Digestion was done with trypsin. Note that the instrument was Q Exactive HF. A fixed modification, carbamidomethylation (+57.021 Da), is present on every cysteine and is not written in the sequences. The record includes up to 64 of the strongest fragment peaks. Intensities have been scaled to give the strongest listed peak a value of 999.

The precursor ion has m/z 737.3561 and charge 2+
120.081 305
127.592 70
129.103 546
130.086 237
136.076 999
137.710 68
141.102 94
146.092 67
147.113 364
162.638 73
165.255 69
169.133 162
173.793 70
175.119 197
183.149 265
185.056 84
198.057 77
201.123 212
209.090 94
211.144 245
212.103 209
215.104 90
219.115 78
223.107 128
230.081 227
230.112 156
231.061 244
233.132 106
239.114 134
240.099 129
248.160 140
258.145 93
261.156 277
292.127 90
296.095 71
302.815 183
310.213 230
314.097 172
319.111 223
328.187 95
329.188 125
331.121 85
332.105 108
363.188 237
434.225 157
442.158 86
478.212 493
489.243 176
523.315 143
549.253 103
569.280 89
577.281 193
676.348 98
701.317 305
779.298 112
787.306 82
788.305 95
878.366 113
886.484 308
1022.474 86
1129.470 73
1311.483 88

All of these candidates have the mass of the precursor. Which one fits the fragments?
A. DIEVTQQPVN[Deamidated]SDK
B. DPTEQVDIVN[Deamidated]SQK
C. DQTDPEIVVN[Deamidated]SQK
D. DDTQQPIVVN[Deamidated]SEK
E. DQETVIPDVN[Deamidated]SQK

Answer D: DDTQQPIVVN[Deamidated]SEK. How many b and y ions match? 1 for A, 1 for B, 1 for C, 8 for D and 1 for E.

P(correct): 0.99
Peak labels: [(147.113, "y1 +K"), (363.188, "y3 +SE"), (478.212, "y4 +N[Deamidated]"), (577.281, "y5 +V"), (676.348, "y6 +V"), (886.484, "y8 +PI"), (231.061, "b2 +DD"), (332.105, "b3 +T"), (129.103, "y1-H2O"), (130.086, "y1-NH3"), (258.145, "y2-H2O"), (314.097, "b3-H2O"), (442.158, "b4-H2O"), (310.213, "PIV internal")]